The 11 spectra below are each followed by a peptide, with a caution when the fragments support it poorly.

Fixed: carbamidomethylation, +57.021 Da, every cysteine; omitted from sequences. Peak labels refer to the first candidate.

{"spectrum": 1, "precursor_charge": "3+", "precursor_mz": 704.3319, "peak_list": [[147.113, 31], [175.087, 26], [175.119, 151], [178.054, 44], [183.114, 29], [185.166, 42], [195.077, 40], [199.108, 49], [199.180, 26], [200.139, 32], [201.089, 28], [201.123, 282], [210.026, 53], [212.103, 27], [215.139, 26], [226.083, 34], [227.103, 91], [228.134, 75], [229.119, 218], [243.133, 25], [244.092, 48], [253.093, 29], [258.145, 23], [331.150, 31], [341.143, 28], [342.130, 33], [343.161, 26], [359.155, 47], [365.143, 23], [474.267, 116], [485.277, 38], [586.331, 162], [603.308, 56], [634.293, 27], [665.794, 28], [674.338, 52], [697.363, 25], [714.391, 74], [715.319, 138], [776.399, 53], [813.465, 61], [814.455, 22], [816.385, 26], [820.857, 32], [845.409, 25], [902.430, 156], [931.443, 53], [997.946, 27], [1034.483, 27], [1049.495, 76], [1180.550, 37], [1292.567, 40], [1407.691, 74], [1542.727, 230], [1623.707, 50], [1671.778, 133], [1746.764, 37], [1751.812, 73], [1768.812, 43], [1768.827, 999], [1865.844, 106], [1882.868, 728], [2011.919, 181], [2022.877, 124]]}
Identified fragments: nothing assigned
Plausible peptides: no confident match

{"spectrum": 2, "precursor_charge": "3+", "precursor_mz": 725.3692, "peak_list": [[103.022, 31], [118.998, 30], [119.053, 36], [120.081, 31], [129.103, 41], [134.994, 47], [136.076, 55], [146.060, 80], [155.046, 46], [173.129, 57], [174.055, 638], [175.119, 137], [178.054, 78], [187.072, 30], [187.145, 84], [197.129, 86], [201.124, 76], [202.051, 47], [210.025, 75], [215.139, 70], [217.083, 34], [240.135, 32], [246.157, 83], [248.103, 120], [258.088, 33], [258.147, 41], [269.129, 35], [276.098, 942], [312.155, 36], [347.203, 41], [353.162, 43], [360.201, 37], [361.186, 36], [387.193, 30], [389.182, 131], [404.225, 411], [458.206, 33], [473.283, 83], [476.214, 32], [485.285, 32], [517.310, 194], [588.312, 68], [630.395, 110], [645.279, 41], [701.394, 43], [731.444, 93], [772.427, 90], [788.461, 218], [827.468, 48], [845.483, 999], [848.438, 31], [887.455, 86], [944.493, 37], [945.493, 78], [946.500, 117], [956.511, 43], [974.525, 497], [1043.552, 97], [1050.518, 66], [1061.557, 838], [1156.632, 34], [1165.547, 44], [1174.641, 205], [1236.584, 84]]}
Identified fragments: y(1) at 175.119, y(2) at 246.157, y(3) at 347.203, y(4) at 404.225, y(5) at 517.310, y(6) at 630.395, y(7) at 731.444, y(8) at 788.461, y(9) at 845.483, y(10) at 974.525, y(11) at 1061.557, y(12) at 1174.641, y(9)-H2O at 827.468, y(10)-H2O at 956.511, y(11)-H2O at 1043.552, y(12)-H2O at 1156.632, int LS-CO at 173.129, int EG at 187.072, int TL-CO at 187.145, int TL-H2O at 197.129, int LS at 201.124, int TL at 215.139, int SE at 217.083
Plausible peptides:
#1 AWEDVRGWLSEGGTLIGTAR, 99%
Molecular formula: C96H148N28O30 | Cleavages seen: 12 of 19

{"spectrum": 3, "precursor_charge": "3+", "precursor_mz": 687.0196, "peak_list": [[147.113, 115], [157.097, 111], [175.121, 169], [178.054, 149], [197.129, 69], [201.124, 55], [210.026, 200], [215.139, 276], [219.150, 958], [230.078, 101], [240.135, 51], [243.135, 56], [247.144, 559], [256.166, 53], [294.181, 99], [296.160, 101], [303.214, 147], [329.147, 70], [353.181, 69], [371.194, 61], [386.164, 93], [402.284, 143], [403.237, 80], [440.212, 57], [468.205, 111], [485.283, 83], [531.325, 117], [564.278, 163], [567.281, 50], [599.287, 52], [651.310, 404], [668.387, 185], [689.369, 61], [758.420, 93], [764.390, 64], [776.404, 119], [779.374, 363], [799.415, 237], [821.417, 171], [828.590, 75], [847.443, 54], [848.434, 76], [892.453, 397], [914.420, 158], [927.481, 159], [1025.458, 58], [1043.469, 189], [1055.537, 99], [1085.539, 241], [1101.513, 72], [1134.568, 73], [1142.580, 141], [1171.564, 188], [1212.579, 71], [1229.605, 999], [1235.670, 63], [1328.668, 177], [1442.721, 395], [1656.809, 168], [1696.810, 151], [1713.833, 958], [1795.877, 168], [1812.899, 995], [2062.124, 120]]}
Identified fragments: y(1) at 147.113, y(2) at 303.214, y(3) at 402.284, y(4) at 531.325, y(5) at 668.387, y(6) at 799.415, y(7) at 927.481, y(8) at 1055.537, y(9) at 1142.580, y(10) at 1229.605, y(11) at 1328.668, y(12) at 1442.721, y(13)^2+ at 779.374, y(14) at 1656.809, y(15) at 1713.833, y(16) at 1812.899, b(2) at 247.144, b(4) at 403.237, y(10)-NH3 at 1212.579, y(15)-NH3 at 1696.810, y(16)-NH3 at 1795.877, a(2) at 219.150, int VG at 157.097, int DN at 230.078, int VVG at 256.166, int VDN at 329.147, int VGVD at 371.194
Plausible peptides:
#1 FVVGVDNVSSQQMHEVRK, 99%
Molecular formula: C88H143N27O28S | Cleavages seen: 16 of 17

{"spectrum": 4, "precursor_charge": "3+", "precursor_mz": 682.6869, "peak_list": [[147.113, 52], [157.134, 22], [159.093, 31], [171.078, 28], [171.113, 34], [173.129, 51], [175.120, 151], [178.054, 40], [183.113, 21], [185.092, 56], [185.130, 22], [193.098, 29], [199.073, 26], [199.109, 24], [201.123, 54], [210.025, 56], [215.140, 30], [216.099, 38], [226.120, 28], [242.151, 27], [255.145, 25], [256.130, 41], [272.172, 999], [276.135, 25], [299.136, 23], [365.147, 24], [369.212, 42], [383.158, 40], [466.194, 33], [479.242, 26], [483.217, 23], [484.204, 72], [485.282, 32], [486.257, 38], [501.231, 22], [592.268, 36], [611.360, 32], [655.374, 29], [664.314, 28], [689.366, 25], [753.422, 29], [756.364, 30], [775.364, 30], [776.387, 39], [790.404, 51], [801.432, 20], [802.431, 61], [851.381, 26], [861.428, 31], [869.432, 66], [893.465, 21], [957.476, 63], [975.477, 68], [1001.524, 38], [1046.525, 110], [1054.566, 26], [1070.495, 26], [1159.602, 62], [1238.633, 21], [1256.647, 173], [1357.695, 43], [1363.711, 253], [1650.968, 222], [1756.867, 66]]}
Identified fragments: y(1) at 175.120, y(2) at 272.172, y(6) at 689.366, y(7) at 790.404, y(8) at 861.428, y(9) at 975.477, y(10) at 1046.525, y(11) at 1159.602, b(2) at 216.099, b(13) at 1256.647, b(14) at 1357.695, y(2)-NH3 at 255.145, y(9)-H2O at 957.476, y(9)-H2O^2+ at 479.242, b(2)-NH3 at 199.073, b(3)-H2O at 299.136, b(5)-H2O at 501.231, b(8)-H2O at 756.364, b(9)-H2O at 869.432, b(13)-H2O at 1238.633, b(18)-H2O at 1756.867, int AL-CO at 157.134, int TP-CO at 171.113, int PS at 185.092, int AL at 185.130, int TP at 199.109, int PSA at 256.130, int PSAL at 369.212
Plausible peptides:
#1 QSTTTPSALIANATSSKDPR, 90%
Molecular formula: C84H144N26O33 | Cleavages seen: 9 of 19

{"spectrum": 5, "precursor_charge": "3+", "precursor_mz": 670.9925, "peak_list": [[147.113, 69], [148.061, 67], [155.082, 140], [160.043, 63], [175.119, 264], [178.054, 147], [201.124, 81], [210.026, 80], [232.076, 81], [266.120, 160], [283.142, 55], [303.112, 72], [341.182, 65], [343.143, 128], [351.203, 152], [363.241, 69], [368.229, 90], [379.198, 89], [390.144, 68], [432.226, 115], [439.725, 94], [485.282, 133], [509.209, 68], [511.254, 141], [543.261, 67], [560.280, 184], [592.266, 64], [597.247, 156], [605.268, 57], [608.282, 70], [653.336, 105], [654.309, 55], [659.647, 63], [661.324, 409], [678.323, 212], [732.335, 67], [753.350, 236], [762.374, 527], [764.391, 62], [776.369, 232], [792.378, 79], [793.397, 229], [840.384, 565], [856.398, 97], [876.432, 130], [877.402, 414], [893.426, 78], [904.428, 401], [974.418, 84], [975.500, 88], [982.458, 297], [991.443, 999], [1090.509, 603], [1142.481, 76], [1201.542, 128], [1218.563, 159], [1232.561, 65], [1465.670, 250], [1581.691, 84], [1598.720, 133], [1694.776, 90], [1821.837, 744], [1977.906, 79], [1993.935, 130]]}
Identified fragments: y(1) at 175.119, y(3) at 432.226, y(4) at 560.280, y(5) at 661.324, y(6) at 762.374, y(7) at 877.402, y(8) at 991.443, y(9) at 1090.509, y(10) at 1218.563, y(11)^2+ at 678.323, y(13) at 1598.720, y(14)^2+ at 856.398, b(6) at 793.397, y(4)-NH3 at 543.261, y(8)-NH3 at 974.418, y(10)-NH3 at 1201.542, y(12)-H2O at 1465.670, y(13)-NH3 at 1581.691, y(14)-NH3 at 1694.776, y(15)-H2O at 1821.837, b(2)-NH3 at 283.142, b(4)-NH3 at 511.254, b(6)-NH3 at 776.369, b(7)-NH3 at 904.428, b(10)-NH3 at 1232.561, int DQHQ at 509.209
Plausible peptides:
#1 [+43.0058]-KQIDQHQVNDTTQQER, 85%
#2 K[+43.0058]QIDQHQVNDTTQQER, 5%
The peaks do not settle the modification site.
Molecular formula: C80H131N29O32 | Cleavages seen: 12 of 15

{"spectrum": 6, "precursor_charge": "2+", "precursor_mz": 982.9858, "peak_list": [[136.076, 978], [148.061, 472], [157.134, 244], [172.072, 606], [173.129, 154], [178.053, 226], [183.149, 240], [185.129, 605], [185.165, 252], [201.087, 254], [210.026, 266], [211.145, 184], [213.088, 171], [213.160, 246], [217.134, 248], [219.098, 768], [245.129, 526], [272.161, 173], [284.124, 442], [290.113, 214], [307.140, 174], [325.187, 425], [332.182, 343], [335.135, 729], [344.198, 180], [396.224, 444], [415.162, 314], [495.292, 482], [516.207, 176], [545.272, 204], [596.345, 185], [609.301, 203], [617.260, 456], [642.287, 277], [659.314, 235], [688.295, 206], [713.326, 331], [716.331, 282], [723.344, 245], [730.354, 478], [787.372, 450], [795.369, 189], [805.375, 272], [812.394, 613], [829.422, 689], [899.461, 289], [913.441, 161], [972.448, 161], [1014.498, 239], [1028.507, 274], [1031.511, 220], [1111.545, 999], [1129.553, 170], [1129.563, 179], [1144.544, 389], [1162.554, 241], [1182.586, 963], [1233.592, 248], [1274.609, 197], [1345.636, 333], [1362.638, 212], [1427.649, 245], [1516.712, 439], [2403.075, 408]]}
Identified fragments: y(1) at 148.061, y(2) at 219.098, y(3) at 332.182, b(2) at 172.072, b(3) at 335.135, b(5) at 545.272, b(6) at 659.314, b(7) at 730.354, b(8) at 829.422, b(10) at 1031.511, b(11) at 1162.554, b(12) at 1233.592, b(13) at 1362.638, y(2)-H2O at 201.087, b(4)-NH3 at 415.162, b(6)-NH3 at 642.287, b(7)-NH3 at 713.326, b(8)-NH3 at 812.394, b(9)-NH3 at 913.441, b(10)-NH3 at 1014.498, b(11)-H2O at 1144.544, b(15)-H2O at 1516.712, a(3) at 307.140, int IA-CO at 157.134, int PI-CO at 183.149, int IA at 185.129, int VI-CO at 185.165, int PI at 211.145, int VI at 213.160, int AVT at 272.161, int PIN at 325.187, int PINA at 396.224, int PINAV at 495.292, int PINAVT at 596.345, Imm-Y at 136.076
Plausible peptides:
#1 GNYPINAVTTMAETAVIAE, 99%
Molecular formula: C85H137N21O30S | Cleavages seen: 13 of 18

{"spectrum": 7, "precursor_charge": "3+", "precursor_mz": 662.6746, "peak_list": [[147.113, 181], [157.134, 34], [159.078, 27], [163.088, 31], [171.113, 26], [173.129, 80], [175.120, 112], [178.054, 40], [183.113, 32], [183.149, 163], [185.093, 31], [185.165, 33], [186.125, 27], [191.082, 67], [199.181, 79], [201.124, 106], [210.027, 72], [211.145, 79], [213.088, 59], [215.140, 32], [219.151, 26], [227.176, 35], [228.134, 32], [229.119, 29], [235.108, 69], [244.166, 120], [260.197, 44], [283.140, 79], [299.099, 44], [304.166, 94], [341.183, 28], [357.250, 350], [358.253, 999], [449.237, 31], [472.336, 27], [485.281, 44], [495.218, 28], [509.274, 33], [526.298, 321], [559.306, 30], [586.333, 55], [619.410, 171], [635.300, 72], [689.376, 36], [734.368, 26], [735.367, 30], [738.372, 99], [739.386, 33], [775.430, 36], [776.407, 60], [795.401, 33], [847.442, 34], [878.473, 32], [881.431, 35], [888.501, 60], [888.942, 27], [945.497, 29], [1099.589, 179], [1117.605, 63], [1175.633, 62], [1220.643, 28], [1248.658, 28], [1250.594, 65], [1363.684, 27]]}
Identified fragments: y(1) at 147.113, y(2) at 244.166, y(5) at 526.298, y(7) at 738.372, b(2) at 211.145, b(9) at 1117.605, b(9)^2+ at 559.306, y(3)-NH3 at 341.183, y(5)-NH3 at 509.274, b(9)-H2O at 1099.589, a(2) at 183.149, int PAN at 283.140, int PDPAN at 495.218
Plausible peptides:
#1 PLEIRPFYTMPDPANPK, 80%
#2 another sequence or form, 20%

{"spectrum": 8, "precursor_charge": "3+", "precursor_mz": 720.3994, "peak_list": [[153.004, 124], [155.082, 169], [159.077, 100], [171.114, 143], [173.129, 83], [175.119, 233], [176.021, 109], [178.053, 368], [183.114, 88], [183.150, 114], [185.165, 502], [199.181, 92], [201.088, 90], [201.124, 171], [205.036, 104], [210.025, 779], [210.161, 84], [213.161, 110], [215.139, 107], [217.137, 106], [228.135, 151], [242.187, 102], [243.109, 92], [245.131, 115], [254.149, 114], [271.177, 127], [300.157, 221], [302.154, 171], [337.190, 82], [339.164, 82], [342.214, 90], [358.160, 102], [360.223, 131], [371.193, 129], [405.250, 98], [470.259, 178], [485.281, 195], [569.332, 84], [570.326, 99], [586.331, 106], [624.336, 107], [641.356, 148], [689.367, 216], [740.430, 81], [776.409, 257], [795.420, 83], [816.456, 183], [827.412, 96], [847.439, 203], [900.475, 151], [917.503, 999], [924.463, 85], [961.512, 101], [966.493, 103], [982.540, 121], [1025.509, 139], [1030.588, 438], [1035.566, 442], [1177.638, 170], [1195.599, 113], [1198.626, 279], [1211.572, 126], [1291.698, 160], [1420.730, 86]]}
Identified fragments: y(3) at 360.223, y(7) at 816.456, y(8) at 917.503, y(9) at 1030.588, y(10) at 1177.638, y(11) at 1291.698, b(2) at 271.177, b(3) at 342.214, b(5) at 570.326, b(6) at 641.356, b(7) at 740.430, b(9) at 982.540, b(16)^2+ at 900.475, b(2)-NH3 at 254.149, b(6)-NH3 at 624.336, int VAE at 300.157, int AEVA at 371.193
Plausible peptides:
#1 [+43.0058]-KVAEVAVQNFITNDKVNVK, 85%
#2 another sequence or form, 15%
Molecular formula: C95H159N27O30 | Cleavages seen: 11 of 18

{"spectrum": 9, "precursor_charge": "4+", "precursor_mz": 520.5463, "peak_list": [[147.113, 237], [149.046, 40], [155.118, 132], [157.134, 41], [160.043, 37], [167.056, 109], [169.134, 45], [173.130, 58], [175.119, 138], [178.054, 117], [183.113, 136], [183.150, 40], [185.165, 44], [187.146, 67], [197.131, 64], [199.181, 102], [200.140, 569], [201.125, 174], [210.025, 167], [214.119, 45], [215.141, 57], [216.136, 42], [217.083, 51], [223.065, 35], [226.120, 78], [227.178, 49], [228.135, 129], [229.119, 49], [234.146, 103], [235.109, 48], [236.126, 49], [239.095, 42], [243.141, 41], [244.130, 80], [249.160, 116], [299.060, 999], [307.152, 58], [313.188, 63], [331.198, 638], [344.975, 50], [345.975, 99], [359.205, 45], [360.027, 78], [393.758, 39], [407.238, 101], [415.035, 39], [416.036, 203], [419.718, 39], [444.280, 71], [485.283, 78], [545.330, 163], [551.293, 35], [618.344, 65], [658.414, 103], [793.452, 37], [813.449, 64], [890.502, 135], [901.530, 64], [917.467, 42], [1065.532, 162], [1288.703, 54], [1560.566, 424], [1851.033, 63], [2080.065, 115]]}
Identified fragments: y(1) at 147.113, y(2) at 234.146, y(3) at 331.198, y(4) at 444.280, y(5) at 545.330, y(6) at 658.414, y(7)^2+ at 393.758, y(8) at 901.530, y(16) at 1851.033, b(2) at 228.135, y(2)-H2O at 216.136, y(3)-H2O at 313.188, a(2) at 200.140
Plausible peptides:
#1 NITDLHRDVIDKLTIPSK with an M+1 precursor, 95%
Molecular formula: C91H156N26O29 | Cleavages seen: 9 of 17

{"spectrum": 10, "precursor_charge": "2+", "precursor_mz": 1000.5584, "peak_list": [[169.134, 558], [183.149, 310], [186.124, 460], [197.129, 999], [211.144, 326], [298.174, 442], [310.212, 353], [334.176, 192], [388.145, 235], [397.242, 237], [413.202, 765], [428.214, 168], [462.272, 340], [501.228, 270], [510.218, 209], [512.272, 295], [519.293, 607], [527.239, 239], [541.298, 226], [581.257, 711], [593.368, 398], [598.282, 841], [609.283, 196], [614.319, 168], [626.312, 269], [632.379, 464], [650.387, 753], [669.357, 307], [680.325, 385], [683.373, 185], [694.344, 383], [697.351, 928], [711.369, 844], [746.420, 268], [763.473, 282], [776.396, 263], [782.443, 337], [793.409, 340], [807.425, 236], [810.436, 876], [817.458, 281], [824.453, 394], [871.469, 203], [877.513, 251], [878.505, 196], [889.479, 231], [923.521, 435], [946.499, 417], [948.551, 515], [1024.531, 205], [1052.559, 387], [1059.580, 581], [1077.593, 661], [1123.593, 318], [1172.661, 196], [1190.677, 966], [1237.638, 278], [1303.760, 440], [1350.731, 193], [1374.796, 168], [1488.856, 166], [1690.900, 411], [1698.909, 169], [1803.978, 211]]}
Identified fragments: y(5) at 593.368, y(6) at 650.387, y(7) at 763.473, y(8) at 877.513, y(9) at 948.551, y(10) at 1077.593, y(11) at 1190.677, y(12) at 1303.760, y(13) at 1374.796, y(14) at 1488.856, y(16) at 1690.900, y(17) at 1803.978, b(2) at 197.129, b(3) at 310.212, b(4) at 397.242, b(5) at 512.272, b(6) at 626.312, b(7) at 697.351, b(8) at 810.436, b(9) at 923.521, b(10) at 1052.559, b(11) at 1123.593, b(12) at 1237.638, b(13) at 1350.731, b(16) at 1698.909, y(10)-H2O at 1059.580, y(11)-H2O at 1172.661, b(6)-NH3 at 609.283, b(7)-NH3 at 680.325, b(8)-NH3 at 793.409, a(2) at 169.134, a(7) at 669.357, a(8) at 782.443, int PL-CO at 183.149, int GK at 186.124, int PL at 211.144, int PLS at 298.174, int YGI at 334.176, int SDNA at 388.145, int PLSD at 413.202, int IEAN at 428.214, int LGKY at 462.272, int PLSDNA at 598.282
Plausible peptides:
#1 VPLSDNAIIEANLGKYGIL, 98%
Molecular formula: C91H150N22O28 | Cleavages seen: 14 of 18

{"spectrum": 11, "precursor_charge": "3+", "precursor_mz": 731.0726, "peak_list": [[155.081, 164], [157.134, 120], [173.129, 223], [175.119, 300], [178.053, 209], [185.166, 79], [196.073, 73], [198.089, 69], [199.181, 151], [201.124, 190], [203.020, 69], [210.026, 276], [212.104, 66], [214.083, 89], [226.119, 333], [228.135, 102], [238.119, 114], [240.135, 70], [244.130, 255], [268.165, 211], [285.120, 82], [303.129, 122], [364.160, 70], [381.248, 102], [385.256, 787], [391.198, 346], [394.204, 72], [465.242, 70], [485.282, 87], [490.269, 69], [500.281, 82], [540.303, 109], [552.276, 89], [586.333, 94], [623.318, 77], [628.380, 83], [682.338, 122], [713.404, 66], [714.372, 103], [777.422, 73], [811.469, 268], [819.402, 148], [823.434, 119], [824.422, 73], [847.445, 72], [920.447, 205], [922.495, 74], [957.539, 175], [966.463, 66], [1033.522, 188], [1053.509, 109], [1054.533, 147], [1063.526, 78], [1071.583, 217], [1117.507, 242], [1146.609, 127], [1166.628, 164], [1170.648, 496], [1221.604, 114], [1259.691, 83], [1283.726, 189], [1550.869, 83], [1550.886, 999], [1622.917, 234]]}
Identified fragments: y(1) at 175.119, y(3) at 385.256, y(4) at 500.281, y(5) at 628.380, y(8) at 957.539, y(9) at 1071.583, y(10) at 1170.648, y(11) at 1283.726, y(14) at 1550.886, y(15)^2+ at 811.469, b(3)-H2O at 198.089, b(7)-H2O at 552.276, b(8)-H2O at 623.318, int GPG at 212.104, int APG at 226.119, int VAP at 268.165, int PGLI at 381.248
Plausible peptides:
#1 ASGPGTVAPGLIVNSELKDPLR, 90%
Molecular formula: C96H163N27O31 | Cleavages seen: 10 of 21

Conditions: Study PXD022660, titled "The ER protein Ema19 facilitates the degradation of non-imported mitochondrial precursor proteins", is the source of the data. Species in the dataset: Chlamydomonas reinhardtii and Saccharomyces cerevisiae. The protein sample was treated with trypsin for digestion. The data come from Q Exactive HF. The software merged each recognised isotope cluster into one peak at charge 1.